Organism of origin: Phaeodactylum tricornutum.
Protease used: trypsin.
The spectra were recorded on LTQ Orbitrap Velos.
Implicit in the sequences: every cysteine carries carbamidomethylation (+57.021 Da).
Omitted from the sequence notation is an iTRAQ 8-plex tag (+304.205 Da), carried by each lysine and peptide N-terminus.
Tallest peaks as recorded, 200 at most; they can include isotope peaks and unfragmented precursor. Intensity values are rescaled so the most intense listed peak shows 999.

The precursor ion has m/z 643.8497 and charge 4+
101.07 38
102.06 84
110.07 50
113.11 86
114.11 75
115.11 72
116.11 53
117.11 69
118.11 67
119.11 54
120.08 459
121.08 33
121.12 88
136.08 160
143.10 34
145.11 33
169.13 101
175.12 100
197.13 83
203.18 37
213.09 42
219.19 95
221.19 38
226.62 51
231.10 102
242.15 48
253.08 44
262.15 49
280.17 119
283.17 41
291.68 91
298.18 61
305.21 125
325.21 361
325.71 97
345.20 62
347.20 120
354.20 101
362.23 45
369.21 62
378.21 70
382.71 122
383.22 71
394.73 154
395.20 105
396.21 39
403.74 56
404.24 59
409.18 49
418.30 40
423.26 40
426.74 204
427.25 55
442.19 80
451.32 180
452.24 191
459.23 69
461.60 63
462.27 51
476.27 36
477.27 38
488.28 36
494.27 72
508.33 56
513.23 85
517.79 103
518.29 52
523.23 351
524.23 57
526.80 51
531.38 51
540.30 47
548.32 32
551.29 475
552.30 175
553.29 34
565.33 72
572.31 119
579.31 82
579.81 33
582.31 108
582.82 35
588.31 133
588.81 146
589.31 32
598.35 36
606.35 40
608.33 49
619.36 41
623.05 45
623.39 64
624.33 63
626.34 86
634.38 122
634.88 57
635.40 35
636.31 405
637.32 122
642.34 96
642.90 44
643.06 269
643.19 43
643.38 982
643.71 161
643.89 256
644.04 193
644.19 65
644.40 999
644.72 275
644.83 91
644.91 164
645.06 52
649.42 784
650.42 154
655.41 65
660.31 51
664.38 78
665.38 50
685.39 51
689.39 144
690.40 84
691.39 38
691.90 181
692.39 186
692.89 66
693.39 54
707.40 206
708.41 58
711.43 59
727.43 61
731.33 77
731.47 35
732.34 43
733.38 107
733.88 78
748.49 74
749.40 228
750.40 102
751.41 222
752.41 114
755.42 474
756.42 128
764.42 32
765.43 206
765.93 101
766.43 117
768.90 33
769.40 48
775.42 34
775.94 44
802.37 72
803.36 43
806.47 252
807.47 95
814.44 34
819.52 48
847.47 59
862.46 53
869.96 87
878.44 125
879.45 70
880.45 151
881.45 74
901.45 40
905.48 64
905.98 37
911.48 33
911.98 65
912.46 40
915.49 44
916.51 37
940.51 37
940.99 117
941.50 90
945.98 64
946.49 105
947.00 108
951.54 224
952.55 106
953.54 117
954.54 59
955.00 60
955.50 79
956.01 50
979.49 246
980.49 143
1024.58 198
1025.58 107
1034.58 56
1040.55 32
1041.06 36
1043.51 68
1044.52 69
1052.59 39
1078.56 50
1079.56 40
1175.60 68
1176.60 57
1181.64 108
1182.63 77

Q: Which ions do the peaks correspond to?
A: 175.12 (y1), 395.20 (y3), 494.27 (y4), 551.29 (y5), 664.38 (y6), 751.41 (y7), 880.45 (y8), 1043.51 (y9), 940.51 (y14(2+)), 452.24 (b1), 565.33 (b2), 764.42 (b4), 634.38 (b6(2+)), 691.90 (b7(2+)), 765.43 (b8(2+)), 911.48 (b10(2+)), 955.00 (b11(2+)), 945.98 (b11-H2O(2+)), 946.49 (b11-NH3(2+)), 101.07 (imm(Q)), 102.06 (imm(E)), 136.08 (imm(Y)), 305.21 (tag ion), 113.11 (reporter ion), 114.11 (reporter ion), 115.11 (reporter ion), 116.11 (reporter ion), 117.11 (reporter ion), 118.11 (reporter ion), 119.11 (reporter ion), 121.12 (reporter ion), 396.21 (y3 isotope), 552.30 (y5 isotope), 634.88 (b6(2+) isotope), 692.39 (b7(2+) isotope), 692.89 (b7(2+) 2nd isotope), 752.41 (y7 isotope), 765.93 (b8(2+) isotope), 766.43 (b8(2+) 2nd isotope), 881.45 (y8 isotope), 911.98 (b10(2+) isotope), 947.00 (b11-NH3(2+) isotope), 955.50 (b11(2+) isotope), 956.01 (b11(2+) 2nd isotope), 1044.52 (y9 isotope)

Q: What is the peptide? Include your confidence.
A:
- M[Oxidation]LQAAKDFYESLGVGYR: 99%

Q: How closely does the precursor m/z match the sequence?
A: Against the calculated m/z of 643.8477, the error is +3.1 ppm.

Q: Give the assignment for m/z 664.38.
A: Peak m/z 664.38 -> y6: the last 6 residues (LGVGYR), charge 1+.

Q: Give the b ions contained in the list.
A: b1, b2, b4, b6, b7, b8, b10 and b11.